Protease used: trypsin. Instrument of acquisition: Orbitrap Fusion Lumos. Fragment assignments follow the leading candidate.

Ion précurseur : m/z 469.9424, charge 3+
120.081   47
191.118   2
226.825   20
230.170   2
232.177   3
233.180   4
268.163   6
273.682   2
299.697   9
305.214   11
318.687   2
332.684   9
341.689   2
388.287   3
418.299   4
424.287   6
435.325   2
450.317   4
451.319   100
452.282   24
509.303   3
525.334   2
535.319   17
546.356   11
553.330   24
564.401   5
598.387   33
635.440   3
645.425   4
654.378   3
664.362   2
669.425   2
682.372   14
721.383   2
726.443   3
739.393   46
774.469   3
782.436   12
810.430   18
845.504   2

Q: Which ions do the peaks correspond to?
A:
120.081 → Imm-F
299.697 → y2++
305.214 → tag ion
424.287 → a1+
451.319 → y1+
452.282 → b1+
525.334 → a2+
535.319 → b2-H2O+
553.330 → b2+
598.387 → y2+
654.378 → a3+
664.362 → b3-H2O+
669.425 → y3+
682.372 → b3+
721.383 → b4-H2O+
726.443 → y4+
739.393 → b4+
782.436 → a5+
810.430 → b5+

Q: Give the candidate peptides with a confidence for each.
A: [+304.2071]-FTEGAFK[+304.2071]
Confidence: very high
Not ruled out: none